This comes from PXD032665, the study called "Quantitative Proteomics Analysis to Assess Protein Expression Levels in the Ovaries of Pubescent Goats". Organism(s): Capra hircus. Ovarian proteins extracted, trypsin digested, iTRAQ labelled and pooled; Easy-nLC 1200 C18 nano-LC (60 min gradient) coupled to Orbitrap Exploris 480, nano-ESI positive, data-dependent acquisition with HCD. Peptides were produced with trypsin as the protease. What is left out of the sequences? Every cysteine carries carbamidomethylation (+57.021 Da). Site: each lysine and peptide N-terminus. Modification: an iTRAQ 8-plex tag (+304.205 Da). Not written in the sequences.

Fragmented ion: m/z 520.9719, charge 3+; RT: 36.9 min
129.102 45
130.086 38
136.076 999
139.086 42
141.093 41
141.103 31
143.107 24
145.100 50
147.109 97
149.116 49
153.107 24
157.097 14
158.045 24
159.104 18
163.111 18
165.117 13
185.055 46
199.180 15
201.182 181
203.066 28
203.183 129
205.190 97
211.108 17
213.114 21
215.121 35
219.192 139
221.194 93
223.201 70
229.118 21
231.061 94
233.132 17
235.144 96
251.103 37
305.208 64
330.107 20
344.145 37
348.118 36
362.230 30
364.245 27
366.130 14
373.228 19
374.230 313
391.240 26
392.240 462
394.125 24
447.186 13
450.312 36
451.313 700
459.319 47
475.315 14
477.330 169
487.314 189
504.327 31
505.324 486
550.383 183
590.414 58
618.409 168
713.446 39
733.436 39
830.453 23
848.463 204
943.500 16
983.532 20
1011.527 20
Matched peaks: 136.076 is imm(Y), 203.066 is int(N(+0.98)D-28), 229.118 is int(IN(+0.98)), 231.061 is int(N(+0.98)D), 305.208 is whole tag, 344.145 is int(IN(+0.98)D), 364.245 is a1, 392.240 is b1, 394.125 is int(N(+0.98)DY), 451.313 is y1, 477.330 is a2, 487.314 is b2-18, 505.324 is b2, 550.383 is y2, 590.414 is a3, 618.409 is b3, 713.446 is y3, 733.436 is b4, 830.453 is b5-18, 848.463 is b5, 943.500 is y5, 983.532 is a6, 1011.527 is b6
Hits: {"SLIN(+0.98)DYVK": "99%"}
Chemical formula: C57[13C]14H117N15[15N]2O21
Calculated monoisotopic mass: 1559.9020 Da
Precursor error: -5.2 ppm
Intensity explained: 66%
Bond coverage: 7 of 7
Residues the ladder does not order: none